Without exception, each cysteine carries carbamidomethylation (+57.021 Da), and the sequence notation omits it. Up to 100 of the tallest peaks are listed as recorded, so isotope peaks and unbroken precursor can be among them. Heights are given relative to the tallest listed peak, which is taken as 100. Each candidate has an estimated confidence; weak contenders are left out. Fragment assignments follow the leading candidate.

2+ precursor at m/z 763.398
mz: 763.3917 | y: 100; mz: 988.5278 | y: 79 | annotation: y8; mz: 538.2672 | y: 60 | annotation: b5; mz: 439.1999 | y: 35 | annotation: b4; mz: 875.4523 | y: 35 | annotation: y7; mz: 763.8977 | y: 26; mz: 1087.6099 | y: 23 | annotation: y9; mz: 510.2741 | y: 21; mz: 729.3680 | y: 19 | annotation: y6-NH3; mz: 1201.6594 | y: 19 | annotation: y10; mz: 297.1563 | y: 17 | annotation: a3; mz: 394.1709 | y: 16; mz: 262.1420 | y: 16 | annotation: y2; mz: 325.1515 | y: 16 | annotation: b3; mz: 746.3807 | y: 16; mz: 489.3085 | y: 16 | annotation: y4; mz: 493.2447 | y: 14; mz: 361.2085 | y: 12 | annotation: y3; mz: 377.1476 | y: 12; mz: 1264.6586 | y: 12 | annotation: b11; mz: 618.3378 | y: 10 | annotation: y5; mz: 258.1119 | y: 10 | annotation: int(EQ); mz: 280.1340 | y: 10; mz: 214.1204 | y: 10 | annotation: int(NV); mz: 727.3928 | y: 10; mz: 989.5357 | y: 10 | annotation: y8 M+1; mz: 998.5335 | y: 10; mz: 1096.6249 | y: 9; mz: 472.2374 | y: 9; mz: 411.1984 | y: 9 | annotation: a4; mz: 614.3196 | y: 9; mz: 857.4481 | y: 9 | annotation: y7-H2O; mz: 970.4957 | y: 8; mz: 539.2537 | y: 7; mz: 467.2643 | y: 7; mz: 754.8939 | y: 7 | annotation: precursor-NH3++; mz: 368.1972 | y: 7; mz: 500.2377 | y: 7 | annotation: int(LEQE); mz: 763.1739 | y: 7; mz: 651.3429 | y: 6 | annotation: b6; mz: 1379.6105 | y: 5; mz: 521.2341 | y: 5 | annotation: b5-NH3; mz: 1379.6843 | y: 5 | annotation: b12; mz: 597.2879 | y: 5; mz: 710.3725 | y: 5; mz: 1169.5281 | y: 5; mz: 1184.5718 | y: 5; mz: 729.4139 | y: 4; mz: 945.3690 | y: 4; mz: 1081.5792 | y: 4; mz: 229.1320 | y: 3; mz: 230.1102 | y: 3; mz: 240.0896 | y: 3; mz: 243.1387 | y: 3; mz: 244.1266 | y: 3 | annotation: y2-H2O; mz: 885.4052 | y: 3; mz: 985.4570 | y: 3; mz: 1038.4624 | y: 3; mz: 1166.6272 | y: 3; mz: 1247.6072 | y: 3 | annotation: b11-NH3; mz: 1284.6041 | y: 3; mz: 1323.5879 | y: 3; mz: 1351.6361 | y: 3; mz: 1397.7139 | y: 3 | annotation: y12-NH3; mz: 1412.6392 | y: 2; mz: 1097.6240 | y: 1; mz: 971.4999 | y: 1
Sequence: [-17.0265]-QNVNVLEQEKVDK (99%)
Modified residues: cyclisation to pyroglutamate on the N-terminus
Theoretical neutral mass: 1524.7784 Da
Share of listed intensity explained: 55%
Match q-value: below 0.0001
Stretches of unproven order: Q1-V3, E7-Q8

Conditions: This sample is of Oncorhynchus mykiss origin. Sample details: material: posterior intestinal mucosa; treatment: Yersinia ruckeri biotype 1 (CSF007-82) bath exposure; time: 3 days post exposure; extract: FASP tryptic digest. The peptides result from digestion with trypsin. The measurements were made on TripleTOF 5600.